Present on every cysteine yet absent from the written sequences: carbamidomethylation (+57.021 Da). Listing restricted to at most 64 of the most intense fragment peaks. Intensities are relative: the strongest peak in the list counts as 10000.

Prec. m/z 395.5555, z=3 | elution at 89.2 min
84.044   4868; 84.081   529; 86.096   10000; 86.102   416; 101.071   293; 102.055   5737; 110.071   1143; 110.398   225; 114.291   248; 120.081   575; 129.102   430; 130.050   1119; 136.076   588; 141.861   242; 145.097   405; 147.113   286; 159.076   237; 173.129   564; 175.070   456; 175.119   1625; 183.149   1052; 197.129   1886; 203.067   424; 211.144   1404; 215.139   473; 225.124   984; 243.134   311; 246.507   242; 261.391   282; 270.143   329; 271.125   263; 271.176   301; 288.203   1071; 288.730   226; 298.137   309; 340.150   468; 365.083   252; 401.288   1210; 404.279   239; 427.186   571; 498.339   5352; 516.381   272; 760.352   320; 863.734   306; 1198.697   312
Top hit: EIDSLEPLIR, high
Formula: C52H89N13O18 | Error: -0.2 ppm | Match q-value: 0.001 | Neutral mass: 1183.645 Da | Order taken from the database: E1-I2, D3-E6
What each peak is:
84.044   4868 (imm(E-H2O)); 84.081   529 (?); 86.096   10000 (imm(L/I)); 86.102   416 (?); 101.071   293 (?); 102.055   5737 (a1); 110.071   1143 (?); 110.398   225 (?); 114.291   248 (?); 120.081   575 (?); 129.102   430 (?); 130.050   1119 (?); 136.076   588 (?); 141.861   242 (?); 145.097   405 (?); 147.113   286 (?); 159.076   237 (?); 173.129   564 (?); 175.070   456 (internal DS-CO); 175.119   1625 (y1); 183.149   1052 (internal PL-CO); 197.129   1886 (?); 203.067   424 (internal DS); 211.144   1404 (internal PL); 215.139   473 (a2); 225.124   984 (b2-H2O); 243.134   311 (b2); 246.507   242 (?); 261.391   282 (?); 270.143   329 (?); 271.125   263 (?); 271.176   301 (y2-NH3); 288.203   1071 (y2); 288.730   226 (?); 298.137   309 (?); 340.150   468 (b3-H2O); 365.083   252 (?); 401.288   1210 (y3); 404.279   239 (?); 427.186   571 (b4-H2O); 498.339   5352 (y4); 516.381   272 (?); 760.352   320 (?); 863.734   306 (?); 1198.697   312 (?)

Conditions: Sample conditions: organism: Helicobacter pylori. The sample was digested using trypsin.